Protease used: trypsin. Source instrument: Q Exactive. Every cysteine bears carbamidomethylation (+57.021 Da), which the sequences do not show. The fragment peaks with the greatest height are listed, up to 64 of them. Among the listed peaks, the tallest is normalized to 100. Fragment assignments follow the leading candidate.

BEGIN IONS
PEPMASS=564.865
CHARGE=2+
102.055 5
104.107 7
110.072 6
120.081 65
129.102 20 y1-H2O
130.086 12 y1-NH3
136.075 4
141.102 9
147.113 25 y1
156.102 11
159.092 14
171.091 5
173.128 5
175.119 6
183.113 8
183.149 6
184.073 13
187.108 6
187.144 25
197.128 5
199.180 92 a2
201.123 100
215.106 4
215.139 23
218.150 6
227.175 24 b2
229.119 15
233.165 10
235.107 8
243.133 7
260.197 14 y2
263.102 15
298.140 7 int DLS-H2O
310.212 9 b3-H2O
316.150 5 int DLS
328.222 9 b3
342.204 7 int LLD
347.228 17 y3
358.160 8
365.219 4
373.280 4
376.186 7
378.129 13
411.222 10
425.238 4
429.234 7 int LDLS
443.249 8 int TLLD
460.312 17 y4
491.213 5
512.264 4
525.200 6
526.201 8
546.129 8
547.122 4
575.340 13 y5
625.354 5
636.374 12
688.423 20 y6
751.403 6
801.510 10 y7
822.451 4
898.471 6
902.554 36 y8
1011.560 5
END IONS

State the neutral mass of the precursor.
M = (m/z − 1.00728) × 2 = 1127.715 Da.

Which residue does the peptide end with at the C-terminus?
It is lysine (K).

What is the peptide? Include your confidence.
LITLLDLSLK
Confidence: confident
Other candidates: -

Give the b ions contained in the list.
b2 and b3.

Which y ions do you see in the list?
y1, y2, y3, y4, y5, y6, y7 and y8.

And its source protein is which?
RIC8 (ric8, Q7SD74), residues 264 to 273.